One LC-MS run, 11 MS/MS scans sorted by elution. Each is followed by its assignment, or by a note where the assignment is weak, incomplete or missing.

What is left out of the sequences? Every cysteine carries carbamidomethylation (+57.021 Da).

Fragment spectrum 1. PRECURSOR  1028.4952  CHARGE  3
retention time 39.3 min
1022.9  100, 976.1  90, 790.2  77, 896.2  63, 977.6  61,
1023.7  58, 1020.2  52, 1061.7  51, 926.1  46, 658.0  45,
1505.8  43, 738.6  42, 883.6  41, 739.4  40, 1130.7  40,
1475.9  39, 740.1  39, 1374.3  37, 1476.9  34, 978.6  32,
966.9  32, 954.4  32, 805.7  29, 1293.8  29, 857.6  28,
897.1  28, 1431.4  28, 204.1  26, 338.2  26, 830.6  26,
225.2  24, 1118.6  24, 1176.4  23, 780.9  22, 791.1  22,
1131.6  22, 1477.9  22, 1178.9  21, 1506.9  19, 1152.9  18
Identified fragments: {"y10": 1130.7, "y11 +Y": 1293.8, "y13 +PD": 1505.8, "y16++ +HYT": 954.4, "b2 +SH": 225.2, "b3 +I": 338.2, "b12++": 658.0, "b14++ +YT": 790.2, "b16++ +PD": 896.2, "b17++ +Y": 977.6, "b21++": 1176.4, "y7-NH3": 830.6, "b14-H2O++": 780.9, "p-H2O+++": 1022.9, "y10 isotope": 1131.6, "y13 isotope": 1506.9}
Possible sequences: {"SHISNVGRPNDHYTPDYPVSNYPLGQR": "very likely"}
Formula: C135H199N41O43; Explained intensity: 43%

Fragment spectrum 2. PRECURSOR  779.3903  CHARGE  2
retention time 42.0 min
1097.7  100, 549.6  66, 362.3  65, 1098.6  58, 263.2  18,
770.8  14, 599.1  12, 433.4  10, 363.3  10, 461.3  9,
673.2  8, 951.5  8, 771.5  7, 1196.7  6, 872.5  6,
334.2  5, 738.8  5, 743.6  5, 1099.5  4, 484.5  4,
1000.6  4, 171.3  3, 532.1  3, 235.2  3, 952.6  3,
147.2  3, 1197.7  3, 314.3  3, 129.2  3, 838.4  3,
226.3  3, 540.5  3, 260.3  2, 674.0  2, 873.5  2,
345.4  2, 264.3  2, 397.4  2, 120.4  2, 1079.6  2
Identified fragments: {"y1 +K": 147.2, "y2 +I": 260.3, "y3 +H": 397.4, "y4 +S": 484.5, "y6 +CV": 743.6, "y7 +E": 872.5, "y8 +Q": 1000.6, "y9 +P": 1097.7, "y9++": 549.6, "y10 +V": 1196.7, "y10++": 599.1, "b2 +FD": 263.2, "b3 +V": 362.3, "b4 +V": 461.3, "y1-H2O": 129.2, "y9-H2O": 1079.6, "a2": 235.2, "a3": 334.2, "a4": 433.4, "p-H2O++": 770.8, "b3 isotope": 363.3, "y7 isotope": 873.5, "y9 isotope": 1098.6, "y10 isotope": 1197.7}
Possible sequences: {"FDVVPQECVSHIK": "near certain"}
Formula: C69H108N18O21S; Explained intensity: 87%

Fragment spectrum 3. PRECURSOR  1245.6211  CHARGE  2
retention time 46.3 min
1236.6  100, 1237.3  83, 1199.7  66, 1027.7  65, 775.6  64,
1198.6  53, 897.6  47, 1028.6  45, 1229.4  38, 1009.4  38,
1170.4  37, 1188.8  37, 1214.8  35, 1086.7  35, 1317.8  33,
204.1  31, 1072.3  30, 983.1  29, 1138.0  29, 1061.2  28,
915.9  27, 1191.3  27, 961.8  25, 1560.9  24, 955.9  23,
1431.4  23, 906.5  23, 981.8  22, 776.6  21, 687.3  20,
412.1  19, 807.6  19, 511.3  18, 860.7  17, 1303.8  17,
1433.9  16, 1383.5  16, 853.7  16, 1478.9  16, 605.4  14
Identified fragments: {"y6": 687.3, "y13": 1431.4, "y18++": 981.8, "b12": 1188.8, "b13 +E": 1317.8, "b6-H2O": 511.3, "p-H2O++": 1236.6}
Possible sequences: {"ASIGSLAETTKEEDTAAQNTSLPR": "toss-up"}

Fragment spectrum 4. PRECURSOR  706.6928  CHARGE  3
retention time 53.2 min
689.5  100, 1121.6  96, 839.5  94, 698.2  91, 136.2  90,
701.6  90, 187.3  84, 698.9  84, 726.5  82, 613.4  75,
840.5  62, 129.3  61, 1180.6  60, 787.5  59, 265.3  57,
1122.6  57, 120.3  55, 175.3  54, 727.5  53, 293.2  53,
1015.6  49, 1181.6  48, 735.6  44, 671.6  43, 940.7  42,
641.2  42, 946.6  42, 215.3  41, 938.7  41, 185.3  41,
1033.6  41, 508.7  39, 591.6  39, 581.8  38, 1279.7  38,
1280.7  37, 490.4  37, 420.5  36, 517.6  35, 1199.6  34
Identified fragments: {"y1 +R": 175.3, "y5": 613.4, "y6 +L": 726.5, "y7 +I": 839.5, "y7++": 420.5, "y8 +V": 938.7, "b8": 946.6, "b9 +S": 1033.6, "b9++": 517.6, "b10 +F": 1180.6, "b11 +V": 1279.7, "a1": 129.3, "F immonium": 120.3, "Y immonium": 136.2, "y7 isotope": 840.5, "b10 isotope": 1181.6, "b11 isotope": 1280.7}
Possible sequences: {"RPVEYGEDSFVILSDHVR": "very likely"}
Formula: C94H144N26O30; Explained intensity: 42%

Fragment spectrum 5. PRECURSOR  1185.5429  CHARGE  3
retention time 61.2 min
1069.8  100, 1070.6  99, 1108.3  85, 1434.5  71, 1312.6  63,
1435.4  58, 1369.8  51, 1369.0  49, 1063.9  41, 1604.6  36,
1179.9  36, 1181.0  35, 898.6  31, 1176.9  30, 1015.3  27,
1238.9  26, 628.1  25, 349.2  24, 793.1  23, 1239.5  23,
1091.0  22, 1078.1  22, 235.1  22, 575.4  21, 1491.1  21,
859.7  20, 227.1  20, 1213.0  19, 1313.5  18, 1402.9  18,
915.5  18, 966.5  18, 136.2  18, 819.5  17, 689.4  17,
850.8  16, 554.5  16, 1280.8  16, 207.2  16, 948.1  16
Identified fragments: {"y4": 554.5, "y8": 898.6, "y12++": 628.1, "y13 +D": 1369.8, "y16++ +GAS": 793.1, "y24++": 1238.9, "y26++ +IM[+15.9949]": 1369.0, "y27++ +M": 1434.5, "y28++ +I": 1491.1, "y30+++ +PE": 1069.8, "b2 +YA": 235.1, "b3 +N": 349.2, "b5 +PE": 575.4, "b7 +IM": 819.5, "b8-NH3": 915.5, "a2": 207.2, "p-H2O+++": 1179.9, "Y immonium": 136.2}
Possible sequences: {"YANPEIMIM[+15.9949]ENGYGEELGASDSVAVGTADHNRK": "very likely", "YANPEIM[+15.9949]IMENGYGEELGASDSVAVGTADHNRK": "long shot"}
Too few site-determining ions to place the modification firmly.
Formula: C149H232N42O55S2; Explained intensity: 45%

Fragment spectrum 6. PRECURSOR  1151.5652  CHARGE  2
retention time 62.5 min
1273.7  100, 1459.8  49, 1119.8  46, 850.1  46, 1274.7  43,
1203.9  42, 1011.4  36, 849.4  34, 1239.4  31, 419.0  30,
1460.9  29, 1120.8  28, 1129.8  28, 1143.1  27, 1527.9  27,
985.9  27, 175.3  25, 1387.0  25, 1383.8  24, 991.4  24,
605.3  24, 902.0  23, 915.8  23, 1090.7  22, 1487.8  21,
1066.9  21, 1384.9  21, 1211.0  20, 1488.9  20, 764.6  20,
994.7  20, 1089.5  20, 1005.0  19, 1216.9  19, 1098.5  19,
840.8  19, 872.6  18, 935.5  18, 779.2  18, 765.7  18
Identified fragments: {"y1 +R": 175.3, "y7": 764.6, "y11": 1119.8, "y12 +P": 1216.9, "y13 +G": 1273.7, "y14 +L": 1387.0, "y15 +T": 1487.8, "y17++ +PI": 849.4, "b5": 605.3, "y11 isotope": 1120.8, "y13 isotope": 1274.7, "y15 isotope": 1488.9}
Possible sequences: {"SVCEEPITLGPQGGLGQGM[+15.9949]SIR": "very likely"}
Formula: C95H160N28O34S2; Explained intensity: 36%

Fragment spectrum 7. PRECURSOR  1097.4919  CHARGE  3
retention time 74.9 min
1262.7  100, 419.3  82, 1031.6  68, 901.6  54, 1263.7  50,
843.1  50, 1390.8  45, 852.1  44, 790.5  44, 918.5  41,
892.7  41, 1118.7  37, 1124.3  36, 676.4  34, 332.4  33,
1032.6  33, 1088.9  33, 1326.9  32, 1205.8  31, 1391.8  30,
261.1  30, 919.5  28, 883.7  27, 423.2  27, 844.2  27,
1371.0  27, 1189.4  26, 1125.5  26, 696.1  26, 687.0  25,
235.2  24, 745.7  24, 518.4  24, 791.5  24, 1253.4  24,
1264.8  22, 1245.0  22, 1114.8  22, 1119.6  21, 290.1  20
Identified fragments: {"y2 +NK": 261.1, "y3 +A": 332.4, "y4 +S": 419.3, "y5 +V": 518.4, "y7 +GT": 676.4, "y8 +N": 790.5, "y9 +Q": 918.5, "y10 +L": 1031.6, "y11 +S": 1118.7, "y12 +S": 1205.8, "y13 +G": 1262.7, "y14 +Q": 1390.8, "y14++": 696.1, "y15++ +V": 745.7, "y21++": 1124.3, "y23++ +EE": 1253.4, "y24++ +F": 1326.9, "b3 +DFC": 423.2, "b13++": 852.1, "b14++ +V": 901.6, "y14-H2O++": 687.0, "b14-H2O++": 892.7, "a2": 235.2, "y8 isotope": 791.5, "y9 isotope": 919.5, "y10 isotope": 1032.6, "y11 isotope": 1119.6, "y13 isotope": 1263.7, "y14 isotope": 1391.8}
Possible sequences: {"DFCESFEEWRNDSVVQGSSLQNGTVSANK": "near certain"}
Formula: C138H208N40O52S; Explained intensity: 79%

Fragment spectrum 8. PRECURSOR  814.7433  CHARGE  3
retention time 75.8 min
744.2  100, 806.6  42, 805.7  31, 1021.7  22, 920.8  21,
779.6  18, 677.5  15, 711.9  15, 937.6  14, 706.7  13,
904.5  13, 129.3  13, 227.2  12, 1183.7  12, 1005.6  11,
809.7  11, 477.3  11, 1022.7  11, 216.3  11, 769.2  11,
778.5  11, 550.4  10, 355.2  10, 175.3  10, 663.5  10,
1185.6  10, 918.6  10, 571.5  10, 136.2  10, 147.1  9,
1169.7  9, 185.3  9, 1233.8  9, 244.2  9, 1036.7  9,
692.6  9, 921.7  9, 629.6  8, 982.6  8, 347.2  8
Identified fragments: {"y1 +K": 147.1, "y7": 677.5, "y8 +Q": 805.7, "y9 +I": 918.6, "y12++ +PEI": 629.6, "y21+++": 744.2, "b11": 1185.6, "b13++ +PE": 706.7, "b4++ or a2": 185.3}
Possible sequences: {"VLGVHMCGEDSPEIIQGFGVAVK": "very likely"}
Formula: C107H172N28O33S2; Explained intensity: 35%

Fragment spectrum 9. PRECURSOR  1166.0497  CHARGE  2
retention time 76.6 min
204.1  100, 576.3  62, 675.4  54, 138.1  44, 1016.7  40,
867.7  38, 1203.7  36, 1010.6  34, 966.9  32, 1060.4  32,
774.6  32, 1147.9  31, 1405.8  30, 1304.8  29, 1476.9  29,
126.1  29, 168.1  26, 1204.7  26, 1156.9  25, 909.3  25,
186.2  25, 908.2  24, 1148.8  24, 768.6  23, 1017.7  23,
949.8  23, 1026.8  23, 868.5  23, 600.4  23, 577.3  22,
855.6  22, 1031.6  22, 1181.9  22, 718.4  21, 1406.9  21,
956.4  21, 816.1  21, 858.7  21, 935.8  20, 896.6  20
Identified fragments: {"y2 +GK": 204.1, "y6": 576.3, "y7 +V": 675.4, "y8 +V": 774.6, "y11 +GSI": 1031.6, "y13 +GD": 1203.7, "y14 +T": 1304.8, "y15 +T": 1405.8, "y16 +A": 1476.9, "y19++ +QCF": 956.4, "y2-H2O": 186.2, "b8-NH3": 909.3, "p-H2O++": 1156.9, "y6 isotope": 577.3, "y13 isotope": 1204.7, "y15 isotope": 1406.9}
Possible sequences: {"GTNFQCFATTGDGSIVVGSLDGK": "very likely"}
Formula: C99H155N27O36S; Explained intensity: 47%

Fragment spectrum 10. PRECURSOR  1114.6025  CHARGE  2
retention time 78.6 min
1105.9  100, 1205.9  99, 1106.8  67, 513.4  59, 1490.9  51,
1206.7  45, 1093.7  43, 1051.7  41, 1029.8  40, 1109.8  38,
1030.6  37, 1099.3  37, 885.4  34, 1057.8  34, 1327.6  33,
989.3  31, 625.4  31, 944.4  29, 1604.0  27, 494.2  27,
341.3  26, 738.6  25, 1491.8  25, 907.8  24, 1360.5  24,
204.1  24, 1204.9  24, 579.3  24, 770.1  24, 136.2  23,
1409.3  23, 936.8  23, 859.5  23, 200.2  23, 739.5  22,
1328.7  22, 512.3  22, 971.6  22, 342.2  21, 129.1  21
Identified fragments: {"y4": 513.4, "y13": 1490.9, "y14 +I": 1604.0, "y18++": 1029.8, "b5": 512.3, "b6 +L": 625.4, "b7 +I": 738.6, "y16-H2O++": 907.8, "b5-H2O": 494.2, "p-H2O++": 1105.9, "Y immonium": 136.2, "y13 isotope": 1491.8}
Possible sequences: {"LGPEDLIYEASANQTLPLRK": "very likely"}
Formula: C99H162N26O32; Explained intensity: 33%

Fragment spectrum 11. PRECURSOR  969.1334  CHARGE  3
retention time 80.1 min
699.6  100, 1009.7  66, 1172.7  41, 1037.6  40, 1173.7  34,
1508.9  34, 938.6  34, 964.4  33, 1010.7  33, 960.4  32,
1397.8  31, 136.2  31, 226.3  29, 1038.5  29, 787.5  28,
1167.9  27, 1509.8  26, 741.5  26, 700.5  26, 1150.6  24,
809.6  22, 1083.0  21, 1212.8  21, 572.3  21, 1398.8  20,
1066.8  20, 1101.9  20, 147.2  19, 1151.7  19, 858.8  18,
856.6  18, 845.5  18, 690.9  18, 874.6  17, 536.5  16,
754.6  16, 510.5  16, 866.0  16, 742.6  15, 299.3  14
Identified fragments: {"y1 +K": 147.2, "y4 +YLL": 536.5, "y7 +SSV": 809.6, "y8 +E": 938.6, "y9 +A": 1009.7, "y10 +Y": 1172.7, "y12 +PQ": 1397.8, "y12++": 699.6, "b6": 787.5, "b7 +S": 874.6, "b8 +Y": 1037.6, "b9 +I": 1150.6, "b12 +EDN": 1508.9, "b8-H2O++": 510.5, "Y immonium": 136.2, "y9 isotope": 1010.7, "b8 isotope": 1038.5, "b9 isotope": 1151.7, "y10 isotope": 1173.7, "y12 isotope": 1398.8, "b12 isotope": 1509.8}
Possible sequences: {"RLDECISYIEDNPQYAESSVYLLK": "very likely"}
Formula: C128H197N31O44S; Explained intensity: 63%

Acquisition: The biological source of the sample is Arabidopsis thaliana. Experimental condition: material: seedlings; time: 10 days old. Protein cleavage by trypsin. The mass spectrometer used for acquisition was Orbitrap Fusion. Fragments were measured at unit resolution, so match them within 0.5 m/z.